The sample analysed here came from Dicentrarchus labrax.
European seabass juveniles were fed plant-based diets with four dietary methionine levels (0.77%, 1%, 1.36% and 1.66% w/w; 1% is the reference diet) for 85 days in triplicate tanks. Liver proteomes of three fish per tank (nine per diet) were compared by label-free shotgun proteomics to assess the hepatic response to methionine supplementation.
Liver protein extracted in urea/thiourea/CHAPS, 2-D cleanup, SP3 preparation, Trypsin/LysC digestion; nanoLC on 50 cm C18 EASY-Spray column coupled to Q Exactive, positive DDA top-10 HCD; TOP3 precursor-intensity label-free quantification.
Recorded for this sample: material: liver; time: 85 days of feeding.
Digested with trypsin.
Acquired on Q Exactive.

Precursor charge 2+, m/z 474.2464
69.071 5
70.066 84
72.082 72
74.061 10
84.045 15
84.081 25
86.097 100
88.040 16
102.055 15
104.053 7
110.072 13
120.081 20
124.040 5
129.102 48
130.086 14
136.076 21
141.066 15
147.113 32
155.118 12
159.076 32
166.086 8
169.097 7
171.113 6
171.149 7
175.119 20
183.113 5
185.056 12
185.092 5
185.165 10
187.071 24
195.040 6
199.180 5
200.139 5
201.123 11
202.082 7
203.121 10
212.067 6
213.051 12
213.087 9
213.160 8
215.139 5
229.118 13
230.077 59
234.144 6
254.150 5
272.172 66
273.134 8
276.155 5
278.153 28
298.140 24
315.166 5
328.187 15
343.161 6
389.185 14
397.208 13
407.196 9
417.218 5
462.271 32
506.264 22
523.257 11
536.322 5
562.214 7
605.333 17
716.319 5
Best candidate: DNIVVEMK (prob. 99%)
Mods: none; Chemical formula: C40H70N10O14S; Precursor error: -1.2 ppm; Explained intensity: 48%; Cleavages seen: 6 of 7; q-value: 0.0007; Protein match: Melanoma cell adhesion molecule b (mcamb, A0A8P4GM32); Position in protein: 620-627; Species: Dicentrarchus labrax; Measured neutral mass: 946.478 Da; Residues the ladder does not order: D1-N2
Annotation: 72.082: imm. V, 84.045: imm. E-H2O, 84.081: imm. K-NH3, 86.097: imm. L/I, 88.040: a1, 102.055: imm. E, 104.053: imm. M, 129.102: y1-H2O, 130.086: y1-NH3, 147.113: y1, 202.082: a2, 212.067: b2-H2O, 213.051: b2-NH3, 230.077: b2, 278.153: y2, 315.166: a3, 328.187: int VVE, 343.161: b3, 389.185: y3-H2O, 407.196: y3, 506.264: y4, 605.333: y5